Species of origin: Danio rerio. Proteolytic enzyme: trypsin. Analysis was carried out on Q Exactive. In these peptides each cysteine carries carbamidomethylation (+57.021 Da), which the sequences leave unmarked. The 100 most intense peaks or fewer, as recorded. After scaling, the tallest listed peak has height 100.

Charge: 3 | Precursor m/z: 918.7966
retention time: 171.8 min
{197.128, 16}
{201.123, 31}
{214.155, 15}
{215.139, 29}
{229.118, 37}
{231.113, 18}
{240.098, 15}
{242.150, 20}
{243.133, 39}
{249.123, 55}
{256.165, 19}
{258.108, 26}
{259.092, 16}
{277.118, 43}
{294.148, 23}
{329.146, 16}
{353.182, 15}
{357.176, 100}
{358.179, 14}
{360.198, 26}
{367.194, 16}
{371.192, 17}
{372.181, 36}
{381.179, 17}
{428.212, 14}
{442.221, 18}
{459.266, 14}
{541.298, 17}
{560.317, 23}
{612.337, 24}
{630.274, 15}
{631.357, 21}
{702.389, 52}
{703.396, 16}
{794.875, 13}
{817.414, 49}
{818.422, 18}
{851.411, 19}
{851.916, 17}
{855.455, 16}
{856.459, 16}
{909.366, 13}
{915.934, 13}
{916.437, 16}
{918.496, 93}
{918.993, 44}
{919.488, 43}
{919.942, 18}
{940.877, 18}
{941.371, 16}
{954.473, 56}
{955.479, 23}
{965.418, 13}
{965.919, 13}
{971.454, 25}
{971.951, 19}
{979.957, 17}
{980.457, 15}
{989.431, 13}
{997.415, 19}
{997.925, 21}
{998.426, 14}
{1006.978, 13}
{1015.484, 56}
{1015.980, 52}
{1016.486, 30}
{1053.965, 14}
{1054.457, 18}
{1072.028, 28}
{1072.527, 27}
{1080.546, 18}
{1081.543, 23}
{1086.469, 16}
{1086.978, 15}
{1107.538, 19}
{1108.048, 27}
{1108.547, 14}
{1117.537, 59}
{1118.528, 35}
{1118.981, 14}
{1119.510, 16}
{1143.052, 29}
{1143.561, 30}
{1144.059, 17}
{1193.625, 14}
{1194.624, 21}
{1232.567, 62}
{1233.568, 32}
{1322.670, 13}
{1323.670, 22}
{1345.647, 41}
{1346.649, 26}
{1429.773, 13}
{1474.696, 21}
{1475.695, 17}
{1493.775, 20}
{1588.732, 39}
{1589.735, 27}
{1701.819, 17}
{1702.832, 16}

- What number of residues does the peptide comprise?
  25 amino acid residues.

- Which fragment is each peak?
  360.20 -> y3, 459.27 -> y4, 560.32 -> y5, 631.36 -> y6, 702.39 -> y7, 817.41 -> y8, 954.47 -> y9, 1117.54 -> y10, 1232.57 -> y11, 1345.65 -> y12, 1474.70 -> y13, 1588.73 -> y14, 794.88 -> y14^2, 1701.82 -> y15, 851.41 -> y15^2, 915.93 -> y16^2, 979.96 -> y17^2, 1015.48 -> y18^2, 1072.03 -> y19^2, 1107.54 -> y20^2, 1143.05 -> y21^2, 229.12 -> b2, 357.18 -> b3, 541.30 -> b5, 612.34 -> b6, 971.45 -> y17-17^2, 201.12 -> a2, 214.16 -> int(QI-28), 215.14 -> int(EL-28), 240.10 -> int(EQ-18), 242.15 -> int(QI), 243.13 -> int(EL), 256.17 -> int(IAA), 258.11 -> int(EQ), 329.15 -> int(AQE), 353.18 -> int(EQI-18), 371.19 -> int(EQI), 358.18 -> b3 13C, 703.40 -> y7 13C, 818.42 -> y8 13C, 851.92 -> y15^2 13C, 916.44 -> y16^2 13C, 955.48 -> y9 13C, 971.95 -> y17-17^2 13C, 980.46 -> y17^2 13C, 1015.98 -> y18^2 13C, 1016.49 -> y18^2 13C2, 1072.53 -> y19^2 13C, 1108.05 -> y20^2 13C, 1108.55 -> y20^2 13C2, 1143.56 -> y21^2 13C, 1144.06 -> y21^2 13C2, 1233.57 -> y11 13C, 1346.65 -> y12 13C, 1475.70 -> y13 13C, 1589.74 -> y14 13C, 1702.83 -> y15 13C

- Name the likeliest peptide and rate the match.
  VEQIAAIAQELNELDYHDAATVNAR
Est. probability: 99%

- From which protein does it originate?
  Actinin alpha 3b (actn3b, Q8AX99), residues 462 to 486.